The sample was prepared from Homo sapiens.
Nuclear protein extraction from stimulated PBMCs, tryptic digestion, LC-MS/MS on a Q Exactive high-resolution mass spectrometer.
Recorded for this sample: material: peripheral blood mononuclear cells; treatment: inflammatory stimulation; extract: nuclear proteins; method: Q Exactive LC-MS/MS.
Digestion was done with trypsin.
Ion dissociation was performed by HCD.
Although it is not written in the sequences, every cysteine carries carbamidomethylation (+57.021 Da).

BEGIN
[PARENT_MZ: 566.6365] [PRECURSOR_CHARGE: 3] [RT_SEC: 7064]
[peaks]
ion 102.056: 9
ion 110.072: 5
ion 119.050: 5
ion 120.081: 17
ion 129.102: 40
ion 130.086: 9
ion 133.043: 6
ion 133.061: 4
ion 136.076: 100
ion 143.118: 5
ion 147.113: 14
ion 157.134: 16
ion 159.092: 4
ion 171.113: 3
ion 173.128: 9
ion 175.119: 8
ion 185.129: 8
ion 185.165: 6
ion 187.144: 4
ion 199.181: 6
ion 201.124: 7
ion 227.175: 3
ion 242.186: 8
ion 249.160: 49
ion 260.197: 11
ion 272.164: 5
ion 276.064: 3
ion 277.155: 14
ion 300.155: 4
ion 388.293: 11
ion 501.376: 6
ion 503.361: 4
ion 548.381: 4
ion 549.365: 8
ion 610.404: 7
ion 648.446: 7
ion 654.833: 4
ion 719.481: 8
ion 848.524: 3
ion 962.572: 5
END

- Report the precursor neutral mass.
  Take the m/z, subtract 1.00728, multiply what remains by 3, and you get 1696.888 Da.

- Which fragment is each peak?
  147.113 [y(1)] | 260.197 [y(2)] | 388.293 [y(3)] | 501.376 [y(4)] | 648.446 [y(5)] | 719.481 [y(6)] | 848.524 [y(7)] | 962.572 [y(8)] | 654.833 [y(11)^2] | 277.155 [b(2)] | 129.102 [y(1)-H2O] | 130.086 [y(1)-NH3] | 242.186 [y(2)-H2O] | 249.160 [a(2)] | 157.134 [internal-LA-CO] | 185.129 [internal-LA] | 199.181 [internal-LL-CO] | 227.175 [internal-LL] | 276.064 [internal-DC] | 300.155 [internal-LAD] | 102.056 [imm(E)] | 120.081 [imm(F)] | 133.043 [imm(C(cam))] | 136.076 [imm(Y)]

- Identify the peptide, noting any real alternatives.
  YLLADCNEAFIKIK - 99%

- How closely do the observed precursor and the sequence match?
  Expected m/z 566.6359; deviation +1.1 ppm.

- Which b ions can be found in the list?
  b2.

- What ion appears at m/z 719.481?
  mz=719.481; ion=y(6); description=the last 6 residues (AFIKIK), charge 1+

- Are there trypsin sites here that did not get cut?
  1, after K12.